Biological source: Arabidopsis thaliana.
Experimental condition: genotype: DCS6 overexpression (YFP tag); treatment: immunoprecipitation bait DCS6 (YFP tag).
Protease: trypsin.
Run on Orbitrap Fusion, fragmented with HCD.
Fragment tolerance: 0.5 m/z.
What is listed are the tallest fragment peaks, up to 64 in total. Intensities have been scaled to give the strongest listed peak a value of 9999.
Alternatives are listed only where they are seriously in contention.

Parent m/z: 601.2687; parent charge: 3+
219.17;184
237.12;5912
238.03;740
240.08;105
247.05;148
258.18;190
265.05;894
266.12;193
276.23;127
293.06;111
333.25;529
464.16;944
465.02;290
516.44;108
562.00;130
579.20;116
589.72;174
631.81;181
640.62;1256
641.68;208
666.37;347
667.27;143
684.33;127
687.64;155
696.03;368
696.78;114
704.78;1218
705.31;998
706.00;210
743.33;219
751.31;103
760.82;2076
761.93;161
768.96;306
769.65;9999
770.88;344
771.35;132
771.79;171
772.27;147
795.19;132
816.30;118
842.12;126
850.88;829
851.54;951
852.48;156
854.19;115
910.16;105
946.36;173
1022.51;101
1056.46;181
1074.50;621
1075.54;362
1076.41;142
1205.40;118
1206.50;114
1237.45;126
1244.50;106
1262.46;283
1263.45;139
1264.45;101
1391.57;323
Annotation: 769.65 [y13++]; 237.12 [a2+]; 760.82 [y13-NH3++ or y13-H2O++]; 640.62 [y11++]; 704.78 [y12++]; 464.16 [y4+]; 265.05 [b2+]; 850.88 [y14++]; 333.25 [y3+]; 696.03 [y12-H2O++]; 666.37 [y6+]; 1391.57 [y12-NH3+]; 465.02 [y4+ isotope]; 1262.46 [y11-NH3+]; 667.27 [y6+ isotope]; 1263.45 [y11-NH3+ isotope]
Rank 1: TYEETRLNESDMGEK
P(correct): 99%
Next best: none
Modifications: none
Chemical formula: C73H116N20O31S
Theoretical neutral mass: 1800.7836 Da
Error: +0.4 ppm
Explained intensity: 72%
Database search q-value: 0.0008
Measured neutral mass: 1800.784 Da